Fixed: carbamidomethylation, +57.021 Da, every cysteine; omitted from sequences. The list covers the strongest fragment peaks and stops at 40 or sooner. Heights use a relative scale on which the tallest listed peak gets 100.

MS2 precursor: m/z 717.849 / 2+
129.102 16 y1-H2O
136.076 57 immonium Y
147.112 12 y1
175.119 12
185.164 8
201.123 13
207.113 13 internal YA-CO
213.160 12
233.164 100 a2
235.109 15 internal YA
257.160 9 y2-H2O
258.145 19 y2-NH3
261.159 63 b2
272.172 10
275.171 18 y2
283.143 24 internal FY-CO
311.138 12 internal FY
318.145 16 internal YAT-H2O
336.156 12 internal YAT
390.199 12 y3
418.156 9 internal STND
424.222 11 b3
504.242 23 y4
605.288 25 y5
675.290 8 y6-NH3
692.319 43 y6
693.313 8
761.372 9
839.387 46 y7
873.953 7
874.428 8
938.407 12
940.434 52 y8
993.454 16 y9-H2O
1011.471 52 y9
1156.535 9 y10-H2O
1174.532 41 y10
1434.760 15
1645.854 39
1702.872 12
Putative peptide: LFYATFSTNDQK
Estimated probability: 0.99
Chemical formula: C66H95N15O21; Calculated mass: 1433.6827 Da; Explained intensity: 82%; Protein match: Probable enoyl-CoA hydratase, mitochondrial (g.32777, A0A1B6FIZ5); Position in protein: 261-272; Observed mass: 1433.683 Da; Residues the ladder does not order: L1-F2

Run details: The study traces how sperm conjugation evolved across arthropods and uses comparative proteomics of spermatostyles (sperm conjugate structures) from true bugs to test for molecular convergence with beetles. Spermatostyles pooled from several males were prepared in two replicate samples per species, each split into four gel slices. Sample conditions: organism: Cuerna striata; material: spermatostyles (pooled from several males); extract: SDS-PAGE gel slice, in-gel tryptic digest; fraction: gel slice 2. Digested with trypsin. For these measurements the instrument was Orbitrap Fusion Lumos.